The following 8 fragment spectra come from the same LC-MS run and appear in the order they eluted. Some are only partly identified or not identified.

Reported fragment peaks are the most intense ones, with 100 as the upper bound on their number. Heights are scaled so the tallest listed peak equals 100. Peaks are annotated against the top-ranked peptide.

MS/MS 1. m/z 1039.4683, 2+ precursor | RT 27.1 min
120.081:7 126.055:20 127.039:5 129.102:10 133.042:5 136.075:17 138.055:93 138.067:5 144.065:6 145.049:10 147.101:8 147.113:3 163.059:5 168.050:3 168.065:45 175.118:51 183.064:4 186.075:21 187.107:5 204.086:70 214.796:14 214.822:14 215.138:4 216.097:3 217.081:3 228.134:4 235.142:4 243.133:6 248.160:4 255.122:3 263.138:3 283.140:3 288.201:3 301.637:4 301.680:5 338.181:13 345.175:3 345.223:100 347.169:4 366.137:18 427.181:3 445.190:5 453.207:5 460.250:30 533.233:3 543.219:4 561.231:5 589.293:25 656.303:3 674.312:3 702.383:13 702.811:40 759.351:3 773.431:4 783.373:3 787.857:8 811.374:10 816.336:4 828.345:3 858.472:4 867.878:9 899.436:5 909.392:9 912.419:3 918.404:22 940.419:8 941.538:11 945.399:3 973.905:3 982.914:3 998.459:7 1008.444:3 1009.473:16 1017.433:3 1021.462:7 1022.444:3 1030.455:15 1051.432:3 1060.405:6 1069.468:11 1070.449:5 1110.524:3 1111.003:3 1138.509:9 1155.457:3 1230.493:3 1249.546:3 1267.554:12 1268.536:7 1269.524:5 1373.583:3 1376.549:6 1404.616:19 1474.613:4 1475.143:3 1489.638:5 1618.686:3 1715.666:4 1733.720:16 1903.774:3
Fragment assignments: 133.042 Imm-C(cam) | 175.118 y1 | 215.138 a2 | 243.133 b2 | 288.201 y2 | 345.223 y3 | 460.250 y4 | 533.233 a5 | 543.219 b5-H2O | 561.231 b5 | 589.293 y5 | 656.303 b6-H2O | 674.312 b6 | 702.383 y6 | 702.811 y11++ | 759.351 y12++ | 787.857 y13++ | 811.374 b7 | 858.472 y7 | 867.878 y14++ | 909.392 y15-H2O++ | 912.419 a8 | 918.404 y15++ | 940.419 b8 | 973.905 y16-H2O++ | 982.914 y16++ | 1009.473 y8 | 1030.455 precursor-H2O++ | 1051.432 b9-H2O | 1069.468 b9 | 1138.509 y9 | 1249.546 y10-H2O | 1267.554 y10 | 1376.549 b11 | 1404.616 y11 | 1489.638 b12 | 1618.686 b13 | 1733.720 b14
Shortlist:
* IETC(cam)GIHEEC(triox)RIEDGIR 90%

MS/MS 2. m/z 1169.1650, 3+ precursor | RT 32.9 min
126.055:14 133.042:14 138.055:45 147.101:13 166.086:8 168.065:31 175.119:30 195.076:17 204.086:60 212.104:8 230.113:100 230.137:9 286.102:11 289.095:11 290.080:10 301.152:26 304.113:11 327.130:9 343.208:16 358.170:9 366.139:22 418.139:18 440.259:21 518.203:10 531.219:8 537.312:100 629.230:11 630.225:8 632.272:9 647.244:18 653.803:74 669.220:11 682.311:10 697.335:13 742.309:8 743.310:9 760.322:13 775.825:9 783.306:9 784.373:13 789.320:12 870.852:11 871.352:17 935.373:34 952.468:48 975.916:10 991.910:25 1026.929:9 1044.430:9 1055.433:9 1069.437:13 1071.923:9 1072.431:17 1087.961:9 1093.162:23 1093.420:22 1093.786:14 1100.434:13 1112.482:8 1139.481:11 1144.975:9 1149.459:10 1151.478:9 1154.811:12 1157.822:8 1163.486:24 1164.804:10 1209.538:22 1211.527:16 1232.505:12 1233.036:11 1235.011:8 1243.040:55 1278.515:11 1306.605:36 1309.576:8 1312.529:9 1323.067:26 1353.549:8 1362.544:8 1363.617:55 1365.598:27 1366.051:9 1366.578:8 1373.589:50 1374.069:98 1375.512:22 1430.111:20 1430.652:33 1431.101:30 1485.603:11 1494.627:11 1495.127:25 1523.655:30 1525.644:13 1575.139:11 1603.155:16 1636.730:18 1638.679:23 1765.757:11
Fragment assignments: nothing assigned
Shortlist: no reliable match

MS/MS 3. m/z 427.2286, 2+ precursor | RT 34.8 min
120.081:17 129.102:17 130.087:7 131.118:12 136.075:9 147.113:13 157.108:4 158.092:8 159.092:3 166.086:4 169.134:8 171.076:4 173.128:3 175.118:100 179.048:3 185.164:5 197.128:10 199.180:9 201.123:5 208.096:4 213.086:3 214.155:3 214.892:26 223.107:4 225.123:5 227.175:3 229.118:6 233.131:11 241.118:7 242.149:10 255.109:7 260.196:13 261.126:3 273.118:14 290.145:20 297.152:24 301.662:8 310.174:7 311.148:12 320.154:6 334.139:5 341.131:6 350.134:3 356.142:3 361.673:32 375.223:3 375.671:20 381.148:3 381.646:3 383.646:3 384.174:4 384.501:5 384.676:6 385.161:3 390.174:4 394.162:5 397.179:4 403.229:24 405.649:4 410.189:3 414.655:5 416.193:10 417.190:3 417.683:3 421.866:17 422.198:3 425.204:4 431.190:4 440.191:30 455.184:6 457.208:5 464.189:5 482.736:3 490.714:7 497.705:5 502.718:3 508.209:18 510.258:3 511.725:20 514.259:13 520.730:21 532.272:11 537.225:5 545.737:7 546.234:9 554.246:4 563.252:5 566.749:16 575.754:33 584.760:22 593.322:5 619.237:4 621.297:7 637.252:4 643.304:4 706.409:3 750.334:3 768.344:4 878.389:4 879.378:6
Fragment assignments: 120.081 Imm-F | 129.102 y1-H2O | 130.087 y1-NH3 | 147.113 y1 | 197.128 b2-CH4SO | 233.131 a2 | 260.196 y2 | 261.126 b2 | 375.223 y3 | 593.322 y5 | 706.409 y6
Shortlist:
* M(ox)LAFDLK 70%

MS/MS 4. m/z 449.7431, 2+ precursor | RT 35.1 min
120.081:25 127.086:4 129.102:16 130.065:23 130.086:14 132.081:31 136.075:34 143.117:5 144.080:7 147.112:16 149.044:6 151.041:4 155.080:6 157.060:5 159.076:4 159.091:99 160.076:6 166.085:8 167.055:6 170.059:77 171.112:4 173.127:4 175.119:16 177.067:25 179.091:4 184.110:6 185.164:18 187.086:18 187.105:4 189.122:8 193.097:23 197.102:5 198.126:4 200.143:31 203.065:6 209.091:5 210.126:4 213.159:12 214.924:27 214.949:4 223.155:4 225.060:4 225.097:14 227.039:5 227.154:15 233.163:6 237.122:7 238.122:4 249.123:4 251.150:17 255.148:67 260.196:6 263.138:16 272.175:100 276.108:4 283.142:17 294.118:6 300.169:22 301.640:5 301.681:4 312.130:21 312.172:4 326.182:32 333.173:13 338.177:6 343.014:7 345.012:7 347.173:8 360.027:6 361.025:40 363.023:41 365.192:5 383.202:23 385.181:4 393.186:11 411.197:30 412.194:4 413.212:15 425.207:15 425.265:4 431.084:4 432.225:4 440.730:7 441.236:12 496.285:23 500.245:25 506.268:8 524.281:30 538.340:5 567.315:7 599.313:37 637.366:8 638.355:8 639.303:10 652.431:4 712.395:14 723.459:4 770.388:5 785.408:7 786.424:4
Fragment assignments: 159.091 Imm-W | 171.112 y2-H2O | 189.122 y2 | 272.175 a2 | 294.118 int SSH-H2O | 300.169 b2 | 312.130 int SSH | 326.182 y3 | 411.197 int VSSH | 413.212 y4 | 440.730 precursor-H2O++ | 500.245 y5 | 599.313 y6 | 712.395 y7
Shortlist:
* WLVSSHLG 95%

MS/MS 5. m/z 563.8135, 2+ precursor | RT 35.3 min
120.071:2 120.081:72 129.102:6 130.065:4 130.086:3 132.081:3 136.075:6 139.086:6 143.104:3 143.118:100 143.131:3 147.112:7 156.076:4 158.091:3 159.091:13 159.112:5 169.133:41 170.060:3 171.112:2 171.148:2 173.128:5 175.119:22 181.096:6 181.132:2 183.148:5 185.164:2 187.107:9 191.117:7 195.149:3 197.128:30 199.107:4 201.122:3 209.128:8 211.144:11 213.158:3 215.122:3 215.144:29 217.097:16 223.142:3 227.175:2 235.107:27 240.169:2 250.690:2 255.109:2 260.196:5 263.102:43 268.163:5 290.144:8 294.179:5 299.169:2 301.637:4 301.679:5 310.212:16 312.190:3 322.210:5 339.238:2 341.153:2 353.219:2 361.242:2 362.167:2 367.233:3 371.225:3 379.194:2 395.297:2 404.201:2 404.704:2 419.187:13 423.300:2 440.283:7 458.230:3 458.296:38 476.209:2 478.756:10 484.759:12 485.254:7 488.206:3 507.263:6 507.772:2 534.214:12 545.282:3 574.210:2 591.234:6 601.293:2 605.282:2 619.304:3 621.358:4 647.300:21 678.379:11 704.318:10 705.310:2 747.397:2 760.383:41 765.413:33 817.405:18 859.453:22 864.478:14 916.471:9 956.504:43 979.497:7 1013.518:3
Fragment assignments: 158.091 y1-NH3 | 175.119 y1 | 183.148 a2 | 211.144 b2 | 290.144 y2 | 310.212 b3 | 419.187 y3 | 423.300 b4 | 507.263 y8++ | 574.210 y4-NH3 | 591.234 y4 | 704.318 y5 | 817.405 y6 | 916.471 y7 | 1013.518 y8
Shortlist:
* LPVLLD(cam)EDR 30%
* LPVLLDE(cam)DR 5%
The site of the modification is ambiguous.

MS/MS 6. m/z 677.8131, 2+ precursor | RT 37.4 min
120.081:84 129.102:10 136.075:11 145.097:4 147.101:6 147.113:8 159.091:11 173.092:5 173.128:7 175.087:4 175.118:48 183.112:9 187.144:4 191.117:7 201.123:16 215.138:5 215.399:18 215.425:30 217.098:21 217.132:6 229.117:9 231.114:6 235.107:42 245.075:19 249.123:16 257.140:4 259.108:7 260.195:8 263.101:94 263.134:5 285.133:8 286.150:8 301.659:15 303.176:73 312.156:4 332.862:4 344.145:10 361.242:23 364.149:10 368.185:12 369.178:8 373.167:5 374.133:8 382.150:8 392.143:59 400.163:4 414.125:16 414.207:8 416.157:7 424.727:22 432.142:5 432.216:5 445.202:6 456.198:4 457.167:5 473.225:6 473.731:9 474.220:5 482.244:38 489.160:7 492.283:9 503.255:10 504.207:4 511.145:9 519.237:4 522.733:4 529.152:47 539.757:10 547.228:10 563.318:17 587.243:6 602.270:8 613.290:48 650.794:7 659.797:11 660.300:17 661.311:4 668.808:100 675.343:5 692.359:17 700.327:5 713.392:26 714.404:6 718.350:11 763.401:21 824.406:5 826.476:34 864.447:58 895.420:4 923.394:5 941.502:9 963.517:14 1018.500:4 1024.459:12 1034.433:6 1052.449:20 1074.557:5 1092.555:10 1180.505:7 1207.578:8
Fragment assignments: nothing assigned
Shortlist: no reliable match

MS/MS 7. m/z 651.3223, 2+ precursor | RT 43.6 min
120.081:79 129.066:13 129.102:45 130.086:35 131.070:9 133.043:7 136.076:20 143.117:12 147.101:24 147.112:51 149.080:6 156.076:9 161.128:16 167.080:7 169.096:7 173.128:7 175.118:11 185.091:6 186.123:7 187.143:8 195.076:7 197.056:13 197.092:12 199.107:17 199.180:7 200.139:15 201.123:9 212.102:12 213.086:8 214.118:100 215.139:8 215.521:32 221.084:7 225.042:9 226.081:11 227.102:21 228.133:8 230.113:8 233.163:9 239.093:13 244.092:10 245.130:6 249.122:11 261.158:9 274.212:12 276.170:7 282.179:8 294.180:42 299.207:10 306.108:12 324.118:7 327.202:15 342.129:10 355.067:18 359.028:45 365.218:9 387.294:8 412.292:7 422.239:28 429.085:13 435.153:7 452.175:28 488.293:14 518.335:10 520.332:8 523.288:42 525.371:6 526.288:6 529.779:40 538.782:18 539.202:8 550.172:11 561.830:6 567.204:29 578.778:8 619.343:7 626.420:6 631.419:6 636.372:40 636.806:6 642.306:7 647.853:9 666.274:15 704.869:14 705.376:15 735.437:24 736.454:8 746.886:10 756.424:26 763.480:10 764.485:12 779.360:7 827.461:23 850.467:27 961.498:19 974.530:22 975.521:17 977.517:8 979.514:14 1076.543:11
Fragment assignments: 120.081 Imm-F | 129.066 b2 | 129.102 y1-H2O | 130.086 y1-NH3 | 147.112 y1 | 212.102 int TGA-H2O | 226.081 b3 | 230.113 int TGA | 276.170 y2-H2O | 294.180 y2 | 306.108 int D(-h2o)PE-H2O | 324.118 int D(-h2o)PE | 342.129 int PED | 365.218 y3 | 422.239 y4 | 452.175 b5 | 523.288 y5 | 529.779 y10-H2O++ | 538.782 y10++ | 567.204 b6 | 578.778 y11-NH3++ | 619.343 y6-NH3 | 636.372 y6 | 666.274 b7 | 735.437 y7 | 779.360 b8 | 850.467 y8 | 961.498 y9-H2O | 979.514 y9
Shortlist:
* GAD(-h2o)PEDVITGAFK 55%
* GADPE(-h2o)DVITGAFK 30%
The site of the modification is ambiguous.

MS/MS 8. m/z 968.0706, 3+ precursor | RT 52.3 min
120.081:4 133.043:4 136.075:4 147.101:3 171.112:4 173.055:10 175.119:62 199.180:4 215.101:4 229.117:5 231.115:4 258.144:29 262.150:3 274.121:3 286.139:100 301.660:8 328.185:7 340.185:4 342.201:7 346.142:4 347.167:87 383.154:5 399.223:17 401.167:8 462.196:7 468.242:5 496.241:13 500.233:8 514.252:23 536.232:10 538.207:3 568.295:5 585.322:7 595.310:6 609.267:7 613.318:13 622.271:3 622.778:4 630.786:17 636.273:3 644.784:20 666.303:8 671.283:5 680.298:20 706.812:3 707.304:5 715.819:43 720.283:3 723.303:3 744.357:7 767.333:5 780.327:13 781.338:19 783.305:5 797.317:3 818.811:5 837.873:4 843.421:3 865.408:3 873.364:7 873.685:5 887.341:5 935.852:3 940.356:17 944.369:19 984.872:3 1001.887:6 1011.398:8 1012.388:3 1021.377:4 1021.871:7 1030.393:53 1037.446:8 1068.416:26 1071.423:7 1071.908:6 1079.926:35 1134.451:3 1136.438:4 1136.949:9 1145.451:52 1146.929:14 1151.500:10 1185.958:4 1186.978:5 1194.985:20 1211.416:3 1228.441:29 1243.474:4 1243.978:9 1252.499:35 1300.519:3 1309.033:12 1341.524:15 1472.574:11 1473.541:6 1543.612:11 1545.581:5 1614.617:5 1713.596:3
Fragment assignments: 120.081 Imm-F | 133.043 Imm-C(cam) | 171.112 int GL | 173.055 b2 | 175.119 y1 | 215.101 int DV | 229.117 int LD | 231.115 int VM | 258.144 a3 | 274.121 int LC(cam) | 286.139 b3 | 328.185 int LDV | 342.201 int LLD | 346.142 int DVM | 347.167 y3 | 399.223 b4 | 462.196 y4 | 496.241 b5-H2O | 514.252 b5 | 585.322 a6 | 595.310 b6-H2O | 609.267 y5 | 613.318 b6 | 636.273 b12-NH3++ | 644.784 b12++ | 680.298 b13++ | 706.812 b14-H2O++ | 707.304 b14-NH3++ | 715.819 b14++ | 723.303 y6 | 744.357 b7 | 780.327 y7 | 781.338 b15++ | 837.873 b16++ | 843.421 b8 | 940.356 y8 | 1001.887 y18++ | 1011.398 y9 | 1021.377 y19-H2O++ | 1021.871 y19-NH3++ | 1030.393 y19++ | 1037.446 b10 | 1068.416 y10 | 1071.423 y20-NH3++ | 1079.926 y20++ | 1136.438 y21-H2O++ | 1136.949 y21-NH3++ | 1145.451 y21++ | 1151.500 b11 | 1185.958 y22-H2O++ | 1194.985 y22++ | 1211.416 y11-NH3 | 1228.441 y11 | 1243.474 y23-H2O++ | 1243.978 y23-NH3++ | 1252.499 y23++ | 1300.519 y24-NH3++ | 1309.033 y24++ | 1341.524 y12 | 1472.574 y13 | 1543.612 y14 | 1614.617 y15
Shortlist:
* DGLLDVMVGDNHAAMLC(cam)GAC(cam)GNFDGDR plus a sodium ion in place of a proton (+21.982 Da), site not determined 90%

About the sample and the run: The biological source of the sample is Mus musculus. Sample details: material: prostate tissue small extracellular vesicles; extract: ultracentrifugation with iodixanol density cushion. Proteins were cut into peptides with trypsin. Peptides were fragmented with HCD and the spectra were recorded on Q Exactive HF.